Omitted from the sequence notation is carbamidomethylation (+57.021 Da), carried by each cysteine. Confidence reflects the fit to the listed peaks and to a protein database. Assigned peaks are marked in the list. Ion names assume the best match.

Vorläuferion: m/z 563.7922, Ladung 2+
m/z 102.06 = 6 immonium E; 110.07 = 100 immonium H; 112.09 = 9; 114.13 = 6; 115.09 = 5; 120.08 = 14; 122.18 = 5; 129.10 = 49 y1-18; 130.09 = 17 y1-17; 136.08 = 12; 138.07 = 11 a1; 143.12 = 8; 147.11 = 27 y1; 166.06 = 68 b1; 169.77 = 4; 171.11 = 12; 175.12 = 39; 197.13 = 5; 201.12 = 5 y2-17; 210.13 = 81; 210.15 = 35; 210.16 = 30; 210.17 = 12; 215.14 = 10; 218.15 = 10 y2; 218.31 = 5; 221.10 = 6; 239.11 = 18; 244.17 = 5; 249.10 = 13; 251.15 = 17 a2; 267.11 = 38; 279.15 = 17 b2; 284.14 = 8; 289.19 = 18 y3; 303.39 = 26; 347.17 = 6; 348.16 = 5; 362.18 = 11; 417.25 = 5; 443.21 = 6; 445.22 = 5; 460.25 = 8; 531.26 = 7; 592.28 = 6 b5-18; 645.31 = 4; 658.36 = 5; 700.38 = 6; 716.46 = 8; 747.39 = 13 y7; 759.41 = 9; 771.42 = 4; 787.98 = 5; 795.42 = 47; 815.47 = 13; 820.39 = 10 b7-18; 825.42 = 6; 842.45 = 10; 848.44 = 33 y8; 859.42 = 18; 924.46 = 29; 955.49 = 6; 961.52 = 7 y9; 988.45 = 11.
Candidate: [+27.9949]-HLTTEIDAAK [90%]
Monoisotopic mass: 1125.5666 Da; Mass error: +2.9 ppm; Share of listed intensity explained: 39%; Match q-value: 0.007; Protein: Leucine-rich PPR motif-containing protein, mitochondrial (bsf, Q9VJ86); Position in protein: 1193-1202; Organism: Drosophila melanogaster; Neutral mass: 1125.570 Da; Stretches of unproven order: T4-D7

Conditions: In terms of species, the sample is from Drosophila melanogaster. Digestion of the proteins employed trypsin. MS2 fragmentation method: HCD.